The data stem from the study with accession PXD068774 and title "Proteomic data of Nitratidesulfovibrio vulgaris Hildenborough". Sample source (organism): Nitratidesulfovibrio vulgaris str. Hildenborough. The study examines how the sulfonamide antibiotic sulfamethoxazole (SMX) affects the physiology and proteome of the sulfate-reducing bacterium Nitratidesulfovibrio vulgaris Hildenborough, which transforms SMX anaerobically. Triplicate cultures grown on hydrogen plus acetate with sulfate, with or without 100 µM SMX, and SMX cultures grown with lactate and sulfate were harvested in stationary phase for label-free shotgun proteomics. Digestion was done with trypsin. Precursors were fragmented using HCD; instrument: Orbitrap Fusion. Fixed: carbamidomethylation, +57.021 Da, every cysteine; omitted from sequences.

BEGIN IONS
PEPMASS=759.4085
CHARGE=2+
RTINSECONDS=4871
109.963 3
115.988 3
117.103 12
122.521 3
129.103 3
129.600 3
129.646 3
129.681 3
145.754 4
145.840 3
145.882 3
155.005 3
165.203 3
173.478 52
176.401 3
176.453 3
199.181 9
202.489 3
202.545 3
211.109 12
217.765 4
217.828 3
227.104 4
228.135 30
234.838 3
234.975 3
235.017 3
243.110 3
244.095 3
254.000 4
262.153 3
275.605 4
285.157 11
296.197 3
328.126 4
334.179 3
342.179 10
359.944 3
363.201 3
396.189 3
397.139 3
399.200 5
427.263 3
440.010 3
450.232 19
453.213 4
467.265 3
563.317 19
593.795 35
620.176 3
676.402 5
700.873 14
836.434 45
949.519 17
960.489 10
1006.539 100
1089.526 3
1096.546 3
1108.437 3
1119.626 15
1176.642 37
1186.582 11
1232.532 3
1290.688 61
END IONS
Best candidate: VQNGLGICILSTSR
Assignment confidence: very high
Modified residues: only the fixed ones
Chemical formula: C63H112N20O21S
Calculated mass: 1516.8032 Da
Precursor error: -0.5 ppm
Matched intensity: 61%
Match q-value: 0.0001
Protein match: Small ribosomal subunit protein uS8 (rpsH, Q72CG6)
Protein positions: 91-104
Fragment ions:
- 262.153: y2+
- 363.201: y3+
- 450.232: y4+
- 563.317: y5+
- 676.402: y6+
- 836.434: y7+
- 949.519: y8+
- 1006.539: y9+
- 1119.626: y10+
- 1176.642: y11+
- 1290.688: y12+
- 228.135: b2+
- 342.179: b3+
- 399.200: b4+
- 700.873: y13-H2O++
- 211.109: b2-NH3+
- 243.110: QN internal
- 285.157: NGL internal